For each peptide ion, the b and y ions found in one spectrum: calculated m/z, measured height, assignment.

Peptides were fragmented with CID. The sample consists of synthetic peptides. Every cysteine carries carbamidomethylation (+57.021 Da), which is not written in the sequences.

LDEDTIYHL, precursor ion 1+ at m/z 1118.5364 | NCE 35
-----
432.224, 25 <y3>
473.188, 3 <b4>
545.308, 5 <y4>
574.235, 4 <b5>
646.356, 16 <y5>
687.320, 8 <b6>
761.383, 12 <y6>
850.383, 13 <b7>
890.425, 43 <y7>
987.442, 100 <b8>
1005.452, 17 <y8>
-----

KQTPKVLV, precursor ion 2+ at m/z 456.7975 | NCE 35
-----
228.134, 4 <b4(2+)>
229.670, 5 <y4(2+)>
231.170, 39 <y2>
257.161, 19 <b2>
278.197, 2 <y5(2+)>
328.721, 1 <y6(2+)>
330.239, 4 <y3>
341.716, 10 <b6(2+)>
358.208, 37 <b3>
392.750, 6 <y7(2+)>
398.258, 100 <b7(2+)>
555.386, 42 <y5>
583.356, 32 <b5>
656.434, 58 <y6>
682.425, 41 <b6>
784.493, 52 <y7>
795.509, 14 <b7>
-----

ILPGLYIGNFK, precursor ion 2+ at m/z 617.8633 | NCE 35
-----
227.175, 4 <b2>
408.224, 1 <y3>
465.246, 2 <y4>
494.334, 3 <b5>
504.779, 100 <y9(2+)>
561.321, 2 <y10(2+)>
578.330, 2 <y5>
657.397, 1 <b6>
741.393, 4 <y6>
770.481, 2 <b7>
827.503, 1 <b8>
911.499, 1 <y8>
1008.551, 22 <y9>
-----

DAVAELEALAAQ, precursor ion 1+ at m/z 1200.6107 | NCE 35
-----
599.304, 2 <b6>
728.346, 3 <b7>
799.383, 16 <b8>
912.467, 55 <b9>
983.504, 100 <b10>
1014.547, 1 <y10>
-----

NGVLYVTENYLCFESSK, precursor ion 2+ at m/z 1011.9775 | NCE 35
-----
321.177, 8 <y3>
384.224, 7 <b4>
450.219, 9 <y4>
547.287, 8 <b5>
597.288, 20 <y5>
646.356, 14 <b6>
738.837, 3 <y12(2+)>
747.404, 7 <b7>
757.319, 59 <y6>
820.369, 4 <y13(2+)>
870.403, 35 <y7>
876.446, 36 <b8>
876.911, 40 <y14(2+)>
926.445, 3 <y15(2+)>
954.956, 1 <y16(2+)>
990.489, 12 <b9>
1033.466, 20 <y8>
1147.509, 44 <y9>
1153.552, 22 <b10>
1266.636, 21 <b11>
1276.551, 32 <y10>
1377.599, 100 <y11>
1426.667, 12 <b12>
1476.667, 45 <y12>
1573.736, 8 <b13>
1639.731, 33 <y13>
1702.778, 20 <b14>
1752.815, 22 <y14>
1789.810, 5 <b15>
1876.842, 1 <b16>
-----

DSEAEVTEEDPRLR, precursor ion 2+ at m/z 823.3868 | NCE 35
-----
288.203, 1 <y2>
403.146, 1 <b4>
508.262, 1 <y8(2+)>
532.189, 4 <b5>
541.357, 100 <y4>
557.796, 2 <y9(2+)>
631.257, 8 <b6>
656.384, 3 <y5>
657.836, 7 <y11(2+)>
732.305, 4 <b7>
765.873, 29 <y13(2+)>
785.426, 2 <y6>
861.347, 4 <b8>
914.469, 1 <y7>
990.390, 6 <b9>
1015.517, 3 <y8>
1105.417, 12 <b10>
1114.585, 1 <y9>
1471.655, 1 <b13>
-----

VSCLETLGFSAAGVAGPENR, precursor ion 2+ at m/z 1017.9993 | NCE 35
-----
289.162, 2 <y2>
347.138, 1 <b3>
460.222, 1 <b4>
515.257, 20 <y4>
572.279, 81 <y5>
589.265, 4 <b5>
643.316, 100 <y6>
690.313, 2 <b6>
723.870, 2 <y15(2+)>
742.384, 19 <y7>
788.392, 1 <y16(2+)>
799.406, 72 <y8>
803.397, 16 <b7>
844.934, 2 <y17(2+)>
860.418, 8 <b8>
870.443, 45 <y9>
924.949, 7 <y18(2+)>
941.480, 27 <y10>
968.465, 4 <y19(2+)>
1007.487, 11 <b9>
1028.512, 55 <y11>
1094.519, 11 <b10>
1165.556, 13 <b11>
1175.580, 27 <y12>
1232.602, 93 <y13>
1236.593, 27 <b12>
1293.614, 13 <b13>
1345.686, 15 <y14>
1392.683, 52 <b14>
1446.734, 25 <y15>
1463.720, 47 <b15>
1520.741, 17 <b16>
1575.776, 5 <y16>
1688.860, 2 <y17>
1746.837, 3 <b18>
1860.880, 5 <b19>
-----

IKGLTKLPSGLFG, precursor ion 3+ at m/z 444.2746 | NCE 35
-----
223.108, 22 <y2>
321.221, 2 <b6(2+)>
377.763, 3 <b7(2+)>
409.742, 6 <y8(2+)>
426.289, 3 <b8(2+)>
469.805, 1 <b9(2+)>
498.316, 2 <b10(2+)>
513.340, 2 <b5>
554.858, 100 <b11(2+)>
577.298, 2 <y6>
628.392, 77 <b12(2+)>
-----

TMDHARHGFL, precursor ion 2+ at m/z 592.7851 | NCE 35
-----
233.095, 3 <b2>
279.170, 3 <y2>
336.192, 1 <y3>
348.122, 4 <b3>
419.228, 100 <y7(2+)>
425.193, 8 <b7(2+)>
453.704, 33 <b8(2+)>
473.251, 14 <y4>
476.741, 37 <y8(2+)>
485.181, 12 <b4>
527.238, 79 <b9(2+)>
542.261, 11 <y9(2+)>
556.218, 18 <b5>
629.352, 22 <y5>
700.389, 27 <y6>
712.320, 15 <b6>
837.448, 15 <y7>
849.378, 9 <b7>
906.400, 5 <b8>
952.475, 15 <y8>
-----

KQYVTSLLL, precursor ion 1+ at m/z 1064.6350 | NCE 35
-----
420.224, 2 <b3>
519.293, 7 <b4>
546.350, 3 <y5>
620.340, 6 <b5>
707.372, 5 <b6>
820.456, 51 <b7>
933.540, 100 <b8>
936.540, 1 <y8>
-----

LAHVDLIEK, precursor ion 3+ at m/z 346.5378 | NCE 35
-----
147.113, 9 <y1>
185.128, 2 <b2>
195.123, 6 <y3(2+)>
251.665, 6 <y4(2+)>
268.645, 23 <b5(2+)>
276.155, 15 <y2>
322.187, 8 <b3>
325.187, 7 <b6(2+)>
358.713, 15 <y6(2+)>
381.729, 3 <b7(2+)>
389.239, 36 <y3>
421.256, 2 <b4>
427.243, 7 <y7(2+)>
446.250, 4 <b8(2+)>
462.761, 100 <y8(2+)>
502.324, 16 <y4>
536.283, 16 <b5>
617.350, 5 <y5>
649.367, 20 <b6>
716.419, 3 <y6>
762.451, 2 <b7>
-----

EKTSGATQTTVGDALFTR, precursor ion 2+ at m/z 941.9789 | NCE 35
-----
423.235, 13 <y3>
536.319, 10 <y4>
574.283, 3 <b6>
607.356, 100 <y5>
674.323, 3 <b14(2+)>
675.331, 6 <b7>
722.383, 16 <y6>
779.405, 100 <y7>
803.389, 13 <b8>
804.399, 13 <b16(2+)>
813.410, 10 <y16(2+)>
877.458, 35 <y17(2+)>
878.473, 52 <y8>
904.437, 13 <b9>
979.521, 48 <y9>
1005.485, 6 <b10>
1080.568, 68 <y10>
1104.553, 23 <b11>
1161.575, 3 <b12>
1208.627, 32 <y11>
1276.602, 48 <b13>
1309.675, 61 <y12>
1347.639, 6 <b14>
1380.712, 16 <y13>
1437.733, 23 <y14>
1460.723, 10 <b15>
1524.765, 26 <y15>
1607.791, 10 <b16>
1625.813, 23 <y16>
1708.839, 6 <b17>
-----